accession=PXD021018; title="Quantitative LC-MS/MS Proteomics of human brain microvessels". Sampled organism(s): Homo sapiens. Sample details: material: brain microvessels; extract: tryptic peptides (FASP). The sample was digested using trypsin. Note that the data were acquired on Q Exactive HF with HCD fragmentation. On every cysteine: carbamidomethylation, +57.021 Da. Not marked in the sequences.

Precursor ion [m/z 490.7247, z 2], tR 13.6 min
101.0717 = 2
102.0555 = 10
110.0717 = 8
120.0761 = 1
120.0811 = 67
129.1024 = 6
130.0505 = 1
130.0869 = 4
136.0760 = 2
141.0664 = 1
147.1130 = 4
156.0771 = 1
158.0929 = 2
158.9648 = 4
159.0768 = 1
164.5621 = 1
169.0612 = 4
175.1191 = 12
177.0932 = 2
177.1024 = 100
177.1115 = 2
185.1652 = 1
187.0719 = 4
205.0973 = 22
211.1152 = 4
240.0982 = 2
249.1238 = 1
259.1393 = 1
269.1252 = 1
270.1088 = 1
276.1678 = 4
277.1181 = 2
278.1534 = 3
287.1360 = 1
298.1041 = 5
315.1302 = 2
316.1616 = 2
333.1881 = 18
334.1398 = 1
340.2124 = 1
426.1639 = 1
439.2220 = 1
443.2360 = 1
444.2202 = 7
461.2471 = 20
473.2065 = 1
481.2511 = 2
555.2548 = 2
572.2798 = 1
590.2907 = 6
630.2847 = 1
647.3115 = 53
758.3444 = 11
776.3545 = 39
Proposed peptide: GFEGEQGTR (99%)
Monoisotopic mass: 979.4359 Da
Matched intensity: 87%
Bonds covered: 7 of 8
Source protein: Collagen alpha-3(VI) chain (COL6A3, P12111)
Protein's organism: Homo sapiens
Termini: one end was not made by the enzyme
Fragment matches:
101.0717 = 2 <Q immonium>
102.0555 = 10 <E immonium>
110.0717 = 8 <unassigned>
120.0761 = 1 <unassigned>
120.0811 = 67 <F immonium>
129.1024 = 6 <unassigned>
130.0505 = 1 <unassigned>
130.0869 = 4 <unassigned>
136.0760 = 2 <unassigned>
141.0664 = 1 <int. GT-H2O>
147.1130 = 4 <unassigned>
156.0771 = 1 <unassigned>
158.0929 = 2 <y1-NH3>
158.9648 = 4 <unassigned>
159.0768 = 1 <int. GT>
164.5621 = 1 <unassigned>
169.0612 = 4 <int. EG-H2O>
175.1191 = 12 <y1>
177.0932 = 2 <unassigned>
177.1024 = 100 <a2>
177.1115 = 2 <unassigned>
185.1652 = 1 <unassigned>
187.0719 = 4 <int. EG>
205.0973 = 22 <b2>
211.1152 = 4 <unassigned>
240.0982 = 2 <unassigned>
249.1238 = 1 <int. FE-CO>
259.1393 = 1 <y2-NH3>
269.1252 = 1 <unassigned>
270.1088 = 1 <unassigned>
276.1678 = 4 <y2>
277.1181 = 2 <int. FE>
278.1534 = 3 <unassigned>
287.1360 = 1 <y5-NH3 2+>
298.1041 = 5 <unassigned>
315.1302 = 2 <int. GEQ>
316.1616 = 2 <y3-NH3>
333.1881 = 18 <y3>
334.1398 = 1 <b3>
340.2124 = 1 <unassigned>
426.1639 = 1 <unassigned>
439.2220 = 1 <unassigned>
443.2360 = 1 <y4-H2O>
444.2202 = 7 <y4-NH3>
461.2471 = 20 <y4>
473.2065 = 1 <unassigned>
481.2511 = 2 <unassigned>
555.2548 = 2 <unassigned>
572.2798 = 1 <y5-H2O>
590.2907 = 6 <y5>
630.2847 = 1 <y6-NH3>
647.3115 = 53 <y6>
758.3444 = 11 <y7-H2O>
776.3545 = 39 <y7>